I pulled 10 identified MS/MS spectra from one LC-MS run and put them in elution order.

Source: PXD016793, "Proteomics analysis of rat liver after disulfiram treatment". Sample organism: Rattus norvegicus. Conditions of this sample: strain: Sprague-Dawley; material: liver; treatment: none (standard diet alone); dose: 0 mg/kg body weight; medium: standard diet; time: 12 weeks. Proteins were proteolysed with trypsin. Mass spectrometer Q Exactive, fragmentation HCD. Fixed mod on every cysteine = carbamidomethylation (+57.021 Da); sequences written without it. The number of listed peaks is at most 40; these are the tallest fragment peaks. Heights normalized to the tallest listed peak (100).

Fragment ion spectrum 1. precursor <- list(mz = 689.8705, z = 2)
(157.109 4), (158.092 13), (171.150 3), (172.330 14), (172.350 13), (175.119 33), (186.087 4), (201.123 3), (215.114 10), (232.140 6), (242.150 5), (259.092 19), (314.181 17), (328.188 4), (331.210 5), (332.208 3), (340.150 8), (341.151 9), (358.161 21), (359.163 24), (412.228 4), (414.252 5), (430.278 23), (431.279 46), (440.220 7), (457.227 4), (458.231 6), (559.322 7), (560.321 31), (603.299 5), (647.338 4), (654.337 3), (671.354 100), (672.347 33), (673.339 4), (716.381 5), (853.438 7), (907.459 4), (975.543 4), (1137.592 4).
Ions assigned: 175.119: y1+ +R; 603.299: y4+ +HYQ; 716.381: y5+ +L; 853.438: y6+ +H; 1137.592: y9+ +NGI; 242.150: b3+ +AAV; 157.109: y1-H2O+; 158.092: y1-NH3+
Putative IDs: {"AAVNGIHLHYQR": "90%"}
Share of listed intensity explained: 14%
Protein: Biphenyl hydrolase like (Bphl, F7FBS0)
Position in protein: 44-55

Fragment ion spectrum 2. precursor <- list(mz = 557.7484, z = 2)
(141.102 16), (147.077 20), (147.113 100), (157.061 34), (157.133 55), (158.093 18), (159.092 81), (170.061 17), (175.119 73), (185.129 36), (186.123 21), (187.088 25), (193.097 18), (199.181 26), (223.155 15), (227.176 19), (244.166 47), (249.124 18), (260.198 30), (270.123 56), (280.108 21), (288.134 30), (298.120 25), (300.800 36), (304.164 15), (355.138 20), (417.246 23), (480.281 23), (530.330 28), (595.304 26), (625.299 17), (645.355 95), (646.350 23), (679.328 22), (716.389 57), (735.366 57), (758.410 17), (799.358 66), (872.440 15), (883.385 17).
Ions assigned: 147.113: y1+ +K; 260.198: y2+ +I; 480.281: y4+ +GY; 595.304: y5+ +D; 799.358: y7+ +GM[Oxidation]; 735.366: y7-CH4SO+; 298.120: b2-H2O+; 355.138: b3-H2O+; 288.134: a2+; 159.092: immonium W
Putative IDs: {"EWGM[Oxidation]DGYIK": "99%"}
Share of listed intensity explained: 34%
Protein: Procathepsin L (Ctsl, P07154)
Position in protein: 305-313

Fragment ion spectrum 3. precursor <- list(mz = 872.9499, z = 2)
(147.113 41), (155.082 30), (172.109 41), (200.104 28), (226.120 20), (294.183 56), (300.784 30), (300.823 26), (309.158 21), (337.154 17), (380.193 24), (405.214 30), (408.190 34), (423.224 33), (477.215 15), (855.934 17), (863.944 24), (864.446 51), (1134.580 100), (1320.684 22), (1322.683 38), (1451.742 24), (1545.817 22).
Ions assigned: 147.113: y1+ +K; 294.183: y2+ +F; 423.224: y3+ +E; 1134.580: y9+; 1320.684: y11+ +SV; 1545.817: y14+ +GPA; 200.104: b2+ +QA; 1322.683: b13+; 405.214: y3-H2O+; 337.154: b4-NH3+; 408.190: b5-NH3+; 172.109: a2+; 863.944: precursor-H2O++; 864.446: precursor-NH3++; 155.082: int(GP); 226.120: int(AGP)
Putative IDs: {"QAGPASVPLRTEDEFK": "90%"}
Share of listed intensity explained: 79%
Protein: Protein disulfide-isomerase A3 (Pdia3, P11598)
Position in protein: 131-146

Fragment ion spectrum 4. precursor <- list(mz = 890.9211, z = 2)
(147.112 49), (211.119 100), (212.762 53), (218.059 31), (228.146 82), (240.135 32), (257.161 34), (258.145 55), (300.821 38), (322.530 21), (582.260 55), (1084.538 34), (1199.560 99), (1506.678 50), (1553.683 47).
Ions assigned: 147.112: y1+ +K; 582.260: y4+ +CFQ; 1553.683: y13+; 228.146: b2+ +AR; 1084.538: b10+; 1199.560: b11+ +D; 1506.678: b13+ +CF; 257.161: y2-H2O+; 258.145: y2-NH3+; 211.119: b2-NH3+
Putative IDs: {"ARPPTEGEFVDCFQK": "90%"}
Share of listed intensity explained: 77%

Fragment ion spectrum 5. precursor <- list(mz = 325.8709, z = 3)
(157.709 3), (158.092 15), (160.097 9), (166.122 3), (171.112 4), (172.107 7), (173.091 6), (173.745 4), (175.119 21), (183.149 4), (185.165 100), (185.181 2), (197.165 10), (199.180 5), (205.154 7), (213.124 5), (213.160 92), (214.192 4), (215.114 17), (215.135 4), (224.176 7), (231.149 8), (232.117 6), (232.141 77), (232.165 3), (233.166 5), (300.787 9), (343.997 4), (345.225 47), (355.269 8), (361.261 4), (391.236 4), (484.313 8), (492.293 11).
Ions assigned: 175.119: y1+ +R; 232.141: y2+ +G; 345.225: y3+ +L; 492.293: y4+ +F; 355.269: b3+ +KIL; 484.313: b4+ +E; 158.092: y1-NH3+; 215.114: y2-NH3+; 224.176: b2-H2O+; 214.192: a2+; 171.112: int(LG)
Putative IDs: {"KILEFLGR": "99%"}
Share of listed intensity explained: 42%
Protein: Sulfotransferase 1A1 (Sult1a1, P17988)
Position in protein: 202-209

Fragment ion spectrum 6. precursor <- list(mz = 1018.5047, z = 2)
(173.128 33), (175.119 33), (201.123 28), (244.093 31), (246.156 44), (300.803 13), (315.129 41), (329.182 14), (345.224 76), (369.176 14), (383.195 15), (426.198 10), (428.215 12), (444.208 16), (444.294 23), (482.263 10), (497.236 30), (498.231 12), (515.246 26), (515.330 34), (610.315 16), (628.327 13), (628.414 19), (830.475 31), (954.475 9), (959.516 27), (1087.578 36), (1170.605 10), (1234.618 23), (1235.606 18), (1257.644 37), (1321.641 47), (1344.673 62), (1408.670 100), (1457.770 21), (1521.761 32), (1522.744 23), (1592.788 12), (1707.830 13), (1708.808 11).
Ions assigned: 175.119: y1+ +R; 246.156: y2+ +A; 345.224: y3+ +V; 444.294: y4+ +V; 515.330: y5+ +A; 628.414: y6+ +I; 830.475: y8+ +SD; 959.516: y9+ +E; 1087.578: y10+ +Q; 1234.618: y11+ +M[Oxidation]; 1321.641: y12+ +S; 1408.670: y13+ +S; 1521.761: y14+ +L; 1592.788: y15+ +A; 1707.830: y16+ +D; 201.123: b2+ +TV; 329.182: b3+ +Q; 444.208: b4+ +D; 515.246: b5+ +A; 628.327: b6+ +L; 1170.605: y11-CH4SO+; 1257.644: y12-CH4SO+; 1344.673: y13-CH4SO+; 426.198: b4-H2O+; 497.236: b5-H2O+; 610.315: b6-H2O+; 173.128: a2+; 244.093: int(QD); 315.129: int(QDA); 428.215: int(QDAL)
Putative IDs: {"TVQDALSSM[Oxidation]QESDIAVVAR": "99%"}
Share of listed intensity explained: 86%
Protein: Apolipoprotein C-III (Apoc3, A0ABK0LZU0)
Position in protein: 99-117

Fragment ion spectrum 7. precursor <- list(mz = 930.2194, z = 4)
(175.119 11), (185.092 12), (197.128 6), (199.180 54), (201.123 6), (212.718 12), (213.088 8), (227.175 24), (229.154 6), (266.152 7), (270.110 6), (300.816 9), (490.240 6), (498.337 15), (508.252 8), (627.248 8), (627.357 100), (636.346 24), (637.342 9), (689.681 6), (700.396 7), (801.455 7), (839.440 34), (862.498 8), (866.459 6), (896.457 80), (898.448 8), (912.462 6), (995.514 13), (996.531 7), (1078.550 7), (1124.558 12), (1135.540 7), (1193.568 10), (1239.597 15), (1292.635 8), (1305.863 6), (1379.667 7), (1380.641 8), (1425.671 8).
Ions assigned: 175.119: y1+ +R; 627.357: y5+; 839.440: y7+ +PD; 896.457: y8+ +G; 995.514: y9+ +V; 1124.558: y10+ +E; 1239.597: y11+ +D; 1425.671: y12+ +W; 227.175: b2+ +IL; 199.180: a2+; 185.092: int(PS); 201.123: int(SI); 213.088: int(PD); 270.110: int(GPD); 508.252: int(PSVSH); 636.346: int(PSVSHK)
Putative IDs: {"ILPSVSHKPFASIDQGHINHNWDEVGPDPNQLR": "90%"}
Share of listed intensity explained: 69%

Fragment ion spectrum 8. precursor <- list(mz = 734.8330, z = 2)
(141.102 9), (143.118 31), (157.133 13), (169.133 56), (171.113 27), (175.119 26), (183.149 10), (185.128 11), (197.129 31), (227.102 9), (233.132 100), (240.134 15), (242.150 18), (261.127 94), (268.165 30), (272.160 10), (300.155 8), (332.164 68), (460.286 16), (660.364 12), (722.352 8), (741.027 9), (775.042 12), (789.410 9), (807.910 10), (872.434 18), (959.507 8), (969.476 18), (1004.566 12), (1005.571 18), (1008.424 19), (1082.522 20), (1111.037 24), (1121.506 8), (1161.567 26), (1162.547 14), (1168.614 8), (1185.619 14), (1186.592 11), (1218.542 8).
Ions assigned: 175.119: y1+ +R; 1008.424: y9+; 1121.506: y10+ +L; 1218.542: y11+ +P
Putative IDs: {"YSPLGDMLCEAGR": "90%"}
Share of listed intensity explained: 7%
Protein: Peroxisomal bifunctional enzyme (Ehhadh, P07896)
Position in protein: 557-569

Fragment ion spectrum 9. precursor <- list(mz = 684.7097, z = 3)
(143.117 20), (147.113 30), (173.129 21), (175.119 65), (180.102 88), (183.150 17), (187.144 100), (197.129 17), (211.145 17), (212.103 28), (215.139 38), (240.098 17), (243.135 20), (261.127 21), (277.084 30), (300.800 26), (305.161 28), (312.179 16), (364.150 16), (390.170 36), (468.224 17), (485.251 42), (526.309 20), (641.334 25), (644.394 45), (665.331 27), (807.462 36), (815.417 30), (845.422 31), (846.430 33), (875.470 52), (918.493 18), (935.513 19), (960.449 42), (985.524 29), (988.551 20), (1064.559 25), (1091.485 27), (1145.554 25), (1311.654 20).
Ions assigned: 147.113: y1+ +K; 644.394: y6+; 807.462: y7+ +Y; 935.513: y8+ +Q; 1064.559: y9+ +E; 665.331: b5+; 875.470: b7+ +PI; 988.551: b8+ +I; 918.493: y8-NH3+
Putative IDs: {"LKEM[Oxidation]FPIIEQYGDILVK": "90%"}
Share of listed intensity explained: 22%

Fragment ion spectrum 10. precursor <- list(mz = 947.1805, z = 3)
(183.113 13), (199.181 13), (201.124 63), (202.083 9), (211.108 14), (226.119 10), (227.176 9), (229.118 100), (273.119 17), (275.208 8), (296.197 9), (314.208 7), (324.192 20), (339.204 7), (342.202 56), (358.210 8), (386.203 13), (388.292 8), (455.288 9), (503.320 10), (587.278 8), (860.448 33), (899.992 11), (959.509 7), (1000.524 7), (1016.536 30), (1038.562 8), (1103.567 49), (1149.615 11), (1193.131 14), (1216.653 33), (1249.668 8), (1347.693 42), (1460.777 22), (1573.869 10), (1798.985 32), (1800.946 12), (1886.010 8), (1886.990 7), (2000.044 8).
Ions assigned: 275.208: y2+ +KK; 388.292: y3+ +L; 503.320: y4+ +D; 860.448: y8+; 959.509: y9+ +V; 1016.536: y10+ +G; 1103.567: y11+ +S; 1216.653: y12+ +L; 1347.693: y13+ +M; 1460.777: y14+ +L; 1573.869: y15+ +L; 1798.985: y17+ +PQ; 899.992: y17++; 1886.010: y18+ +S; 2000.044: y19+ +N; 1000.524: y19++; 1149.615: y23++; 1193.131: y24++ +S; 1249.668: y25++ +L; 229.118: b2+ +EV; 342.202: b3+ +I; 455.288: b4+ +L; 211.108: b2-H2O+; 324.192: b3-H2O+; 201.124: a2+; 314.208: a3+; 199.181: int(IL-CO); 202.083: int(NS); 226.119: int(PQ); 227.176: int(IL); 273.119: int(SGGA); 339.204: int(PQL); 386.203: int(AINS)
Putative IDs: {"EVILSGGAINSPQLLMLSGVGNADDLKK": "99%"}
Share of listed intensity explained: 92%